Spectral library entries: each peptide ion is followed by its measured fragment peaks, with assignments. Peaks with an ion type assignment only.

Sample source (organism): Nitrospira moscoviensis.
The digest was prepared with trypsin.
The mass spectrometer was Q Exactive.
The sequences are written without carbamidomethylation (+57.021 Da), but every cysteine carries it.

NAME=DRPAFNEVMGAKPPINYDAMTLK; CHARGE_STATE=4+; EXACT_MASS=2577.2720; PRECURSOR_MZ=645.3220
          mz    abundance        label
     189.068           11  internal MG
     200.138           14  internal AK
     226.081            5 internal NE-H2O
     226.153            5  internal KP
     244.092            9  internal NE
     255.107           15      b2-NH3+
     257.160           10 internal GAK
     260.104           12 internal MGA
     260.196            8          y2+
     272.133            9          b2+
     325.187            5 internal PIN
     351.171            8         b6++
     361.244            9          y3+
     388.201            7 internal MGAK
     407.179           10     b7-NH3++
     415.691           10         b7++
     440.222           21          b4+
     559.298            7          a5+
     563.320           11          y5+
     583.298            8        y10++
     587.291           28          b5+
     631.822           57        y11++
     673.336            7          a6+
     678.351           10          y6+
     687.354            5    y12-NH3++
     700.332           12 internal PPINYD
     701.333           49          b6+
     759.905            9        y14++
     802.380           33          a7+
     813.351            5      b7-NH3+
     825.415            8        y15++
     830.374          100          b7+
     901.447            9          a8+
     929.445           20          b8+
     955.454           10          y8+
    1165.577           14         y10+
    1245.627            7     y11-NH3+
    1262.641           63         y11+
Match confidence: 0.99